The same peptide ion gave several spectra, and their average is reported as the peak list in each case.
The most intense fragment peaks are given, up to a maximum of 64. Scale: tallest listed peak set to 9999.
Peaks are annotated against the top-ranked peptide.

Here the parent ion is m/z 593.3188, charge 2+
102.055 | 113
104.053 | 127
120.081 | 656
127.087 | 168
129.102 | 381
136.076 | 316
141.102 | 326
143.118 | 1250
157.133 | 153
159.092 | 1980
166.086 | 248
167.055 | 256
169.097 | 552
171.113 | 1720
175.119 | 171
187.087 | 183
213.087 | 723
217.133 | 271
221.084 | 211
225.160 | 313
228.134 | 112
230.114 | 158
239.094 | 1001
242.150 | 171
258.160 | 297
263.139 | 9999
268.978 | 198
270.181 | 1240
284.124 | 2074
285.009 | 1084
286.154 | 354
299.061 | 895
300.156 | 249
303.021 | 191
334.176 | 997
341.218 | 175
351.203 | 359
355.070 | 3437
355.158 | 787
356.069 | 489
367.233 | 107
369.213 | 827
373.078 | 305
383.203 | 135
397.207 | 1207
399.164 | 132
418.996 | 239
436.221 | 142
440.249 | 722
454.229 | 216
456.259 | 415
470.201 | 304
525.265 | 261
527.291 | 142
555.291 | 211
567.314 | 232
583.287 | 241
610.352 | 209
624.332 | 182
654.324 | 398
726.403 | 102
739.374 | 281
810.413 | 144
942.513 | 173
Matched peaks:
  166.09 y1
  263.14 y2
  334.18 y3
  171.11 b2
  270.18 b3
  456.26 b4
  739.37 b7
  143.12 a2
  141.10 int AP-CO
  169.10 int AP
  213.09 int PD
  258.16 int VW-CO
  284.12 int PDA
  286.15 int VW
  300.16 int DAI
  383.20 int VWP
  397.21 int PDAI
  399.16 int WPD
  470.20 int WPDA
  120.08 imm(F)
  159.09 imm(W)
Shortlist:
1) GIVWPDAIAPF, confident
Modifications: none
Theoretical neutral mass: 1184.6230 Da
Explained intensity: 60%
Backbone bonds with an ion: 7 of 10
Protein's organism: Escherichia coli
Residues whose order the peaks leave open: G1-I2, P5-A7

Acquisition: Species of origin: Escherichia coli. Which fragmentation method? HCD.